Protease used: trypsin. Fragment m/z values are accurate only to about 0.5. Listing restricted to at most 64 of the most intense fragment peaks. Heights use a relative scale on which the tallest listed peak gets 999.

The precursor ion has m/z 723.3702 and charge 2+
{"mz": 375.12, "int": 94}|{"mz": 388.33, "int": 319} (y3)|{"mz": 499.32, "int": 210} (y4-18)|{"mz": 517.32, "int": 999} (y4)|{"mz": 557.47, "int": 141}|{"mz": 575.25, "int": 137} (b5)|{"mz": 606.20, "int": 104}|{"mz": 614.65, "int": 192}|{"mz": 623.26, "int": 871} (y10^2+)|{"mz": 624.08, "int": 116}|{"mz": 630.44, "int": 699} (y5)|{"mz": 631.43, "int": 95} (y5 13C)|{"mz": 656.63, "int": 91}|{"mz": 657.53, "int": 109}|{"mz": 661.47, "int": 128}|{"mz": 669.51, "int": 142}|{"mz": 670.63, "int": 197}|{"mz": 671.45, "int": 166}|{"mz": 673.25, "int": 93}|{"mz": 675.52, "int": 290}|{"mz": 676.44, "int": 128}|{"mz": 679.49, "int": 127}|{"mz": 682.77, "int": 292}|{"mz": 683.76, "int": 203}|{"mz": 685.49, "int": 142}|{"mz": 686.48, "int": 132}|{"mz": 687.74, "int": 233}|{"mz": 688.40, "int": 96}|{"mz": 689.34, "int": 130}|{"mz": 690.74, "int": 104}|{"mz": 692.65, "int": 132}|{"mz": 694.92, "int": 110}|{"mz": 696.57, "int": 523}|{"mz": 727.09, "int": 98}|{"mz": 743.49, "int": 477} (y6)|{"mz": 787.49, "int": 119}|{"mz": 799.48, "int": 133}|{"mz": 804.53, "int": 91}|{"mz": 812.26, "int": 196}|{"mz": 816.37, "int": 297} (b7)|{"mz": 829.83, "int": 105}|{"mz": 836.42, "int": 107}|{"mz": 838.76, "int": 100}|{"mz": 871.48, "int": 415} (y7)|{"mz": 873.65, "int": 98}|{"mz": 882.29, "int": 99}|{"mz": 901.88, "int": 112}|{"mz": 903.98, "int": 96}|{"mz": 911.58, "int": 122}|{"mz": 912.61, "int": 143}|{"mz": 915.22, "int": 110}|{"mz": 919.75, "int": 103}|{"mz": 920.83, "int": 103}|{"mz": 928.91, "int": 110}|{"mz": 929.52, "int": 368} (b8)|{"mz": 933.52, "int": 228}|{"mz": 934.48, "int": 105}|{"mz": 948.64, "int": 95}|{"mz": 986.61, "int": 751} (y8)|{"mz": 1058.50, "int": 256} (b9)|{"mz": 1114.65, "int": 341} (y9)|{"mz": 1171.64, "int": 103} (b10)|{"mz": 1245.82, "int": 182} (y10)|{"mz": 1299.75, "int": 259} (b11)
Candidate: AEMQDQLLELQK, 99%
PTMs: none; Molecular formula: C61H104N16O22S; Monoisotopic mass: 1444.7232 Da; Precursor error: +1.8 ppm; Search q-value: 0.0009; Neutral mass: 1444.726 Da